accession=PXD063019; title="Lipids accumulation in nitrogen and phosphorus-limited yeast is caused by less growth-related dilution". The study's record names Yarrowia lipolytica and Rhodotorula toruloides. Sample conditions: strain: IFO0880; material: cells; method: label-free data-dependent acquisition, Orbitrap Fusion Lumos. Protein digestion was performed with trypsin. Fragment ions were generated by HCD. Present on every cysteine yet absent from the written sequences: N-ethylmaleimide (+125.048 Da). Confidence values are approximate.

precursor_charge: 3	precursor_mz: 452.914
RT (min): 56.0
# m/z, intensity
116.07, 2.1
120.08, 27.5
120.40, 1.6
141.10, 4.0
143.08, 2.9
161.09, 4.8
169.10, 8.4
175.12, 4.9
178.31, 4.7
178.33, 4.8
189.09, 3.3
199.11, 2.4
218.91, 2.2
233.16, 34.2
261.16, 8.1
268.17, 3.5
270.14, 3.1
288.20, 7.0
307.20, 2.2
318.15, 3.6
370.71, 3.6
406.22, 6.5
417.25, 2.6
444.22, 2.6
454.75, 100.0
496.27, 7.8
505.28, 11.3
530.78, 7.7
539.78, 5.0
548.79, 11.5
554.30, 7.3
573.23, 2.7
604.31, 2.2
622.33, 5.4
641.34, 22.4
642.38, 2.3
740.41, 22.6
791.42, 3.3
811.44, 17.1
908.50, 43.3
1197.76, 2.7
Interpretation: IFSTPAVSHEIR
Conf.: 99%
Modifications: none; Molecular formula: C61H97N17O18; Explained intensity: 89%; Bond coverage: 11 of 11; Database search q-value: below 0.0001; Neutral mass: 1355.720 Da; Termini: one end was not made by the enzyme
Ion assignments:
120.08  immonium F
141.10  int. PA-CO
161.09  int. ST-CO
169.10  int. PA
175.12  y1
189.09  int. ST
199.11  int. TP
233.16  a2
261.16  b2
268.17  int. PAV
270.14  int. TPA
288.20  y2
370.71  y6²⁺
406.22  y7²⁺
417.25  y3
454.75  y8²⁺
496.27  y9-H2O²⁺
505.28  y9²⁺
539.78  y10-H2O²⁺
548.79  y10²⁺
554.30  y4
622.33  y11²⁺
641.34  y5
740.41  y6
811.44  y7
908.50  y8